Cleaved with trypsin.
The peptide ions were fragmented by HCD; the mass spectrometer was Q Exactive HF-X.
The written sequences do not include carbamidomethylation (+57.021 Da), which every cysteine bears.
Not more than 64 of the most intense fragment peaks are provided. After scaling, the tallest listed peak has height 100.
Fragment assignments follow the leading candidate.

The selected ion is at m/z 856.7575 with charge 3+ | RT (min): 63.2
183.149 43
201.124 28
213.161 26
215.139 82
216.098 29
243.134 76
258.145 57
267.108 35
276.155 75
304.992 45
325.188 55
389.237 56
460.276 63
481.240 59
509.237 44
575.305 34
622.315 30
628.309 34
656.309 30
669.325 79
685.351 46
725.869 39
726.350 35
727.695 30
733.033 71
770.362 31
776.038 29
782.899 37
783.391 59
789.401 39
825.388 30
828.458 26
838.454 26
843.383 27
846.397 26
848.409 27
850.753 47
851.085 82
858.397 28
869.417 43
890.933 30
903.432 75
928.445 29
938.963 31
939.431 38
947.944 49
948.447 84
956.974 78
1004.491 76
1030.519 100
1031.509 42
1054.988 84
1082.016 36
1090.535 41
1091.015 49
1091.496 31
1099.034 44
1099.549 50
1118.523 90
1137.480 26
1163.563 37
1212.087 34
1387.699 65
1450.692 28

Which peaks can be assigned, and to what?
1030.519 y18(2+)
1118.523 y10
1054.988 b18(2+)
948.447 b16(2+) iso1
851.085 prec-NH3(3+)
215.139 a2
669.325 b11(2+)
956.974 y17(2+)
243.134 b2
1004.491 y9
903.432 y8
276.155 y2
733.033 y19(3+)
460.276 y4
481.240 a4
258.145 y2-H2O
389.237 y3
947.944 b16(2+)
850.753 prec-H2O(3+)
509.237 b4
1099.034 y19(2+)
869.417 b7
1090.535 b19(2+)
725.869 b12(2+)
789.401 y7
939.431 b16-NH3(2+)
782.899 b13(2+)
1163.563 y20(2+)
1082.016 b19-NH3(2+)
267.108 int EH
575.305 y5
628.309 a5
938.963 b16-H2O(2+)
656.309 b5
216.098 int NT

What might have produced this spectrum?
IEEHFGRPIEELNTNDVDALEK, probability 99%